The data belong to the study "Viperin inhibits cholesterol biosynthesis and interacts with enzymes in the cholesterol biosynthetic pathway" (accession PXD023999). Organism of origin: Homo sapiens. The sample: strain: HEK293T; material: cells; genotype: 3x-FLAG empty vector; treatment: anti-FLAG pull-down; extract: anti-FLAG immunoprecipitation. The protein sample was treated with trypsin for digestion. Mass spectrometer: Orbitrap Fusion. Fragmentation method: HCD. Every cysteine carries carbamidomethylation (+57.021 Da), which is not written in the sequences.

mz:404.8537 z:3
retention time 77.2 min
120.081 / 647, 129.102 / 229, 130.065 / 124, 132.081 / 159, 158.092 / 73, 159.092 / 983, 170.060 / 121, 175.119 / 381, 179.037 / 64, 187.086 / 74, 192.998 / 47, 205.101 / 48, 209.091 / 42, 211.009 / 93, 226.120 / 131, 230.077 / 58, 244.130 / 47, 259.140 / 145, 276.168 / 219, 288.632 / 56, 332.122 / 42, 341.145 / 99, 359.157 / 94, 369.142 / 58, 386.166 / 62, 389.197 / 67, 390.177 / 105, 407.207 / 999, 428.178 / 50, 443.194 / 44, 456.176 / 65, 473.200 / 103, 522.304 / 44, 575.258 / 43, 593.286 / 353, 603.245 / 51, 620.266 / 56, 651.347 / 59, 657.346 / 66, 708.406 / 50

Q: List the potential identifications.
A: DKDNFWMTR [0.98]

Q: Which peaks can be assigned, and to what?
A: 120.08 imm. F | 158.09 y1-17 | 159.09 imm. W | 175.12 y1 | 226.12 b2-18 | 230.08 internal-DN | 244.13 b2 | 259.14 y2-17 | 276.17 y2 | 288.63 y4-17(2+) | 341.15 b3-18 | 359.16 b3 | 389.20 y3-18 | 390.18 y3-17 | 407.21 y3 | 456.18 b4-17 | 473.20 b4 | 593.29 y4 | 603.25 b5-17 | 620.27 b5

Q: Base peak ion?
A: m/z 407.207 = y3; the last 3 residues (MTR), charge 1+.

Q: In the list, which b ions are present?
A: b2, b3, b4 and b5.

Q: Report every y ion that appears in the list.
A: y1, y2, y3 and y4.